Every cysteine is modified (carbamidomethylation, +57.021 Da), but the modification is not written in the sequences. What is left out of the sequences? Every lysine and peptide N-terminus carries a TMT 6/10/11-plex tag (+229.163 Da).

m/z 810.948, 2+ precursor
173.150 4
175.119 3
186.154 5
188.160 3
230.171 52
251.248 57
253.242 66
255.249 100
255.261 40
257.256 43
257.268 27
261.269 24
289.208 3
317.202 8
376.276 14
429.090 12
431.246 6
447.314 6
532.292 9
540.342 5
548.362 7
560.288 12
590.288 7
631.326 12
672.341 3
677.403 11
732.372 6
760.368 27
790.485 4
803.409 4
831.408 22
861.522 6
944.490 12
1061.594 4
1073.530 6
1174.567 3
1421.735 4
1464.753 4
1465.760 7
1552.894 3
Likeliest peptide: SNEAEAIETAK
Confidence in the match: 99%
Chemical formula: C63[13C]8H119N15[15N]2O25
Explained intensity: 36%
Cleavages seen: 10 of 10
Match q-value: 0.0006
Protein: Ubiquitin-conjugating enzyme E2Nb (A0A3Q2DUA3)
Organism: Cyprinodon variegatus
Measured neutral mass: 1619.881 Da
Order taken from the database: none
Marked peaks:
173.150 4 none
175.119 3 none
186.154 5 none
188.160 3 none
230.171 52 whole tag
251.248 57 none
253.242 66 none
255.249 100 none
255.261 40 none
257.256 43 none
257.268 27 none
261.269 24 none
289.208 3 a1+
317.202 8 b1+
376.276 14 y1+
429.090 12 none
431.246 6 b2+
447.314 6 y2+
532.292 9 a3+
540.342 5 none
548.362 7 y3+
560.288 12 b3+
590.288 7 none
631.326 12 b4+
672.341 3 none
677.403 11 y4+
732.372 6 a5+
760.368 27 b5+
790.485 4 y5+
803.409 4 a6+
831.408 22 b6+
861.522 6 y6+
944.490 12 b7+
1061.594 4 y8+
1073.530 6 b8+
1174.567 3 none
1421.735 4 none
1464.753 4 none
1465.760 7 none
1552.894 3 none

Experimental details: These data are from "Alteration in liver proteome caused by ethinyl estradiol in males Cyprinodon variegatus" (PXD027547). Organism: Cyprinodon variegatus. Sample details: run type: fraction series; material: liver; sex: male; TMT mix: 5 ethinyl estradiol 100 ng/L pools and 5 solvent control (DMSO) pools; time: 7 days exposure. Enzymatic digestion was performed using trypsin. Acquisition instrument: LTQ Orbitrap Elite.